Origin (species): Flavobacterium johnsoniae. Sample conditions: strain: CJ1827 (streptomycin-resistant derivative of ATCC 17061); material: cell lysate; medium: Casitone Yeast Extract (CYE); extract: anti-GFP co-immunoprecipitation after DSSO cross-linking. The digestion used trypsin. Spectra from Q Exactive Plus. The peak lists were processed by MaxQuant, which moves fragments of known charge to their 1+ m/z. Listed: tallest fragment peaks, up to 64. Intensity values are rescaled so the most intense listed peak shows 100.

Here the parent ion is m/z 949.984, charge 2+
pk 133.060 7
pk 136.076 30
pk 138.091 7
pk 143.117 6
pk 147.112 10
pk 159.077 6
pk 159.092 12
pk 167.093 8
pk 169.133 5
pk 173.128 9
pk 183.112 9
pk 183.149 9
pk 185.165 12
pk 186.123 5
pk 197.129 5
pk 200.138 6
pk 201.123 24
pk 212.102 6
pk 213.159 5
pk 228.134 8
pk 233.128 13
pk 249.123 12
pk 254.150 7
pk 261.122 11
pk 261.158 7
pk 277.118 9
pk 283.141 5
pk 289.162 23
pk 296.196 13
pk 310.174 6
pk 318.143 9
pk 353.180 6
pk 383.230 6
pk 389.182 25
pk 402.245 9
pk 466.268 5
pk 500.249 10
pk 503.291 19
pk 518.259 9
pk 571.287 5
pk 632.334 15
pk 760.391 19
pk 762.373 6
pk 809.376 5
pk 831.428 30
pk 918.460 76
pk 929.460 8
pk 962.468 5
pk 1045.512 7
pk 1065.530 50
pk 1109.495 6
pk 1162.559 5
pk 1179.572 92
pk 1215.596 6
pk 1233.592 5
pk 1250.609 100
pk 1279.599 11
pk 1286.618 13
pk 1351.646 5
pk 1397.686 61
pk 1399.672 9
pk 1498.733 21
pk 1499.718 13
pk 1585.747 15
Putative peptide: none found
Measured neutral mass: 1897.953 Da